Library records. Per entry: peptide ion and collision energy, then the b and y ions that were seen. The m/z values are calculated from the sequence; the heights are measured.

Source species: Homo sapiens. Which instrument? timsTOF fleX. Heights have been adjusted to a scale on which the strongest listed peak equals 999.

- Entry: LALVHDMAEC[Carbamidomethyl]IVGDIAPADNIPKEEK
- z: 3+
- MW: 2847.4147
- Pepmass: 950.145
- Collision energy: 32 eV
m/z,intensidad,asignación
533.29,999,y4
854.92,797,b16++
630.35,767,y5
1110.05,646,b21++
819.40,565,b15++
1524.72,525,b14
606.32,474,y11++
1211.63,464,y11
1158.57,454,b22++
857.47,333,y7
662.86,323,y12++
1253.60,303,b11

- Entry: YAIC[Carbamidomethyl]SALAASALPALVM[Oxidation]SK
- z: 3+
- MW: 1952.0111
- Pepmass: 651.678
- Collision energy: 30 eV
m/z,intensidad,asignación
761.42,999,y7
381.21,731,y7++
1032.58,668,y10
437.76,590,y8++
779.38,574,b7
593.33,566,y5
480.25,527,y4
1008.48,527,b10
850.41,456,b8
595.25,448,b5
1079.52,448,b11
1192.60,417,b12
508.22,378,b4
664.37,378,y6
874.51,354,y8
666.29,338,b6
921.45,260,b9
859.96,150,y17++

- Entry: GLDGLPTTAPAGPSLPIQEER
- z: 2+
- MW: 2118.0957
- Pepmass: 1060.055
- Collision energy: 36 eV
m/z,intensidad,asignación
456.25,999,b5
1125.59,902,y10
771.40,687,y6
755.39,666,b8
654.35,387,b7
1293.68,247,y12
1663.86,97,y16

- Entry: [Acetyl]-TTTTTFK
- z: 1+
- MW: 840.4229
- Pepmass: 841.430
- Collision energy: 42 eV
m/z,intensidad,asignación
294.18,999,y2
548.26,898,b5
496.28,775,y4
395.23,741,y3
447.21,719,b4
597.32,674,y5
346.16,561,b3
698.37,270,y6
695.32,258,b6

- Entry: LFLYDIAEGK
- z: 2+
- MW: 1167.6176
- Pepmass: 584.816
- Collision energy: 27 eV
m/z,intensidad,asignación
908.47,999,y8
261.16,868,b2
374.24,598,b3
537.31,510,b4
795.39,503,y7
404.21,372,y4
517.30,328,y5
632.33,306,y6
1055.54,248,y9

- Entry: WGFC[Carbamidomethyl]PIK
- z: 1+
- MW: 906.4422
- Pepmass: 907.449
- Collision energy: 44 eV
m/z,intensidad,asignación
357.25,999,y3
551.21,682,b4
391.18,400,b3
648.26,379,b5
517.28,365,y4
721.37,296,y6
761.34,241,b6
664.35,220,y5

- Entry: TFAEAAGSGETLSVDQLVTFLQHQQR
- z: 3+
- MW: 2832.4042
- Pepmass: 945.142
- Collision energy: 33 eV
m/z,intensidad,asignación
1257.63,999,y23++
735.33,920,b8
520.24,901,b5
1157.59,901,y21++
249.12,832,b2
1193.11,773,y22++
957.02,666,y16++
449.20,656,b4
591.28,627,b6
320.16,588,b3
1050.05,588,y18++
1122.07,548,y20++
1093.56,490,y19++
1293.15,460,y24++
921.39,450,b10
1021.54,441,y17++
792.35,343,b9
1156.62,313,y9
849.95,294,y14++
648.30,235,b7
1022.44,235,b11
1135.53,98,b12

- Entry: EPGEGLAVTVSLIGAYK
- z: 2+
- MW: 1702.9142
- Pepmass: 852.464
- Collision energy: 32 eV
m/z,intensidad,asignación
438.23,999,y4
854.43,877,b9
551.32,511,y5
1050.62,422,y10
951.55,411,y9
664.40,311,y6
850.50,122,y8

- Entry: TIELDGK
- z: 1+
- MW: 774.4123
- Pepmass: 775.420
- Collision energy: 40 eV
m/z,intensidad,asignación
561.29,999,y5
629.31,602,b6
432.25,365,y4
319.16,359,y3
344.18,314,b3

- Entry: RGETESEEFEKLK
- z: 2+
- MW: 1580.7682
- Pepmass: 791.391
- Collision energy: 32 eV
m/z,intensidad,asignación
789.34,999,b7
1065.45,719,b9
918.38,398,b8
1194.49,226,b10
517.33,97,y4

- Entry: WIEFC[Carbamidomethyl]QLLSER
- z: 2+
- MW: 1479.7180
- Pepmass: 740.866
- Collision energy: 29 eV
m/z,intensidad,asignación
300.17,999,b2
576.28,974,b4
391.19,847,y3
864.37,784,b6
1294.65,746,y10
745.42,658,y6
1181.56,519,y9
504.28,493,y4
1052.52,455,y8
736.31,430,b5
977.45,417,b7
905.45,367,y7
617.36,341,y5
1090.54,253,b8

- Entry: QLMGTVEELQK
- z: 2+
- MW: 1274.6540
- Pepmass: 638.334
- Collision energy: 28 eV
m/z,intensidad,asignación
745.41,999,y6
646.34,883,y5
903.48,862,y8
630.33,725,b6
1034.52,631,y9
517.30,558,y4
888.41,473,b8
1001.50,410,b9